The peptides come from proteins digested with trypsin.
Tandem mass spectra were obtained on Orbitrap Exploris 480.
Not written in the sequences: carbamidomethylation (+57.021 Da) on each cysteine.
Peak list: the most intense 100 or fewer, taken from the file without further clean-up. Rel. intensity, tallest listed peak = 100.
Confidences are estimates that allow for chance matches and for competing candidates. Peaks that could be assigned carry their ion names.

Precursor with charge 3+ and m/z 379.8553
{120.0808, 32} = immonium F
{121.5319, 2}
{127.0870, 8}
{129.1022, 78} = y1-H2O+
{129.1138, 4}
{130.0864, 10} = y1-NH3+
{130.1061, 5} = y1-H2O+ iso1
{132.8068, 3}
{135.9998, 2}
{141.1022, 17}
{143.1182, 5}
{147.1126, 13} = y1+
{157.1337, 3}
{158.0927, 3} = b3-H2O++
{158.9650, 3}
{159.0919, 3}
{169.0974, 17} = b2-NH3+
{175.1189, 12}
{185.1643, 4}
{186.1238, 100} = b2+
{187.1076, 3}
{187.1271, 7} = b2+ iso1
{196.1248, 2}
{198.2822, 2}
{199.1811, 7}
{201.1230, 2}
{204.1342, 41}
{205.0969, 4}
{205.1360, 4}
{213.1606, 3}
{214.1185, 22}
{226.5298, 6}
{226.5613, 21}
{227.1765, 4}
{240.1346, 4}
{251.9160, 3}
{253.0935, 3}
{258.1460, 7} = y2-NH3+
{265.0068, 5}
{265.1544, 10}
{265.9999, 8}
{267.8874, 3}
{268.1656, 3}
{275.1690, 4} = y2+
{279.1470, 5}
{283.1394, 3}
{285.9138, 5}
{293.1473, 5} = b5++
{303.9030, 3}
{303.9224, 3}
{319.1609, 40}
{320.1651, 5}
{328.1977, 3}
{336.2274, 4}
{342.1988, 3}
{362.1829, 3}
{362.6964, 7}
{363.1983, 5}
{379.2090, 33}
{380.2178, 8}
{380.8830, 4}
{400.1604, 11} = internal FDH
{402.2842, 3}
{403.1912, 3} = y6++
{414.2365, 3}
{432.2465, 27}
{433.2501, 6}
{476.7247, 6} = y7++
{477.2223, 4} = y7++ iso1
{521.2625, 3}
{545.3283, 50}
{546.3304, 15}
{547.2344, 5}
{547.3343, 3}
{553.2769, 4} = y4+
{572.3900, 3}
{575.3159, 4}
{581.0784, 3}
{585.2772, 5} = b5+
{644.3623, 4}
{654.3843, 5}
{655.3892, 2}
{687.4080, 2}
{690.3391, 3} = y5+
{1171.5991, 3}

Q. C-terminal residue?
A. Residue: lysine (K).

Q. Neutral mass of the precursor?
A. 1136.544 Da, obtained as 3 × (m/z − 1.00728).

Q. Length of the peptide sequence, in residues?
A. Residue count: 9.

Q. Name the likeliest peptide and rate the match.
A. GKFDHFMQK
Confidence: 0.99

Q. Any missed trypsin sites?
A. Count: 1. Location: after K2.

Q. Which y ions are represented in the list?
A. y1, y2, y4, y5, y6 and y7.

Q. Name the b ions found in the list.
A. b2 and b5.